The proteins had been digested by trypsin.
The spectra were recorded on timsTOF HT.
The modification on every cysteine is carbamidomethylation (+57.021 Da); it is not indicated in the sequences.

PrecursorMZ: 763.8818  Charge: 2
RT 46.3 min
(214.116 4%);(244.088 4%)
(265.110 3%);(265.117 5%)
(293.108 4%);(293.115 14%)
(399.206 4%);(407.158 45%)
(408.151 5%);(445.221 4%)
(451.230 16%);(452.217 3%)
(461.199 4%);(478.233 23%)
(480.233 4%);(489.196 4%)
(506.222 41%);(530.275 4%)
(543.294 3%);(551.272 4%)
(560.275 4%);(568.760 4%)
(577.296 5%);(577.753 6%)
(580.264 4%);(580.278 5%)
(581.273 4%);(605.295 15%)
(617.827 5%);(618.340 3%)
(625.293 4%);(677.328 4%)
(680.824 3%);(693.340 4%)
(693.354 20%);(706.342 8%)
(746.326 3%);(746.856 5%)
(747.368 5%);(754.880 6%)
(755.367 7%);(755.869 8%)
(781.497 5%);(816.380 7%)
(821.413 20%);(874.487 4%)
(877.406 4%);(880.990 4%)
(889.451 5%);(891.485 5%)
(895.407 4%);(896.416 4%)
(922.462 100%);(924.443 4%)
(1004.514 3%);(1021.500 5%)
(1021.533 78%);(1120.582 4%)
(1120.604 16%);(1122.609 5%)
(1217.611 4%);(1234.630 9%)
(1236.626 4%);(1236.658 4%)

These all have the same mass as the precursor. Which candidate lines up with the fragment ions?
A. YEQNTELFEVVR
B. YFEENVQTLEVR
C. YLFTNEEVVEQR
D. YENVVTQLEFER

YENVVTQLEFER, option D.

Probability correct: 0.99
Fragment assignments:
| m/z | ion |
|---|---|
| 265.117 | a2 |
| 293.115 | b2 |
| 407.158 | b3 |
| 451.230 | y3 |
| 478.233 | a4 |
| 489.196 | b4-NH3 |
| 506.222 | b4 |
| 577.296 | a5 |
| 580.278 | y4 |
| 605.295 | b5 |
| 617.827 | y10++ |
| 693.354 | y5 |
| 706.342 | b6 |
| 754.880 | precursor-H2O++ |
| 755.367 | precursor-NH3++ |
| 755.869 | precursor-NH3++ M+1 |
| 816.380 | b7-H2O |
| 821.413 | y6 |
| 922.462 | y7 |
| 1004.514 | y8-NH3 |
| 1021.533 | y8 |
| 1120.604 | y9 |
| 1217.611 | y10-NH3 |
| 1234.630 | y10 |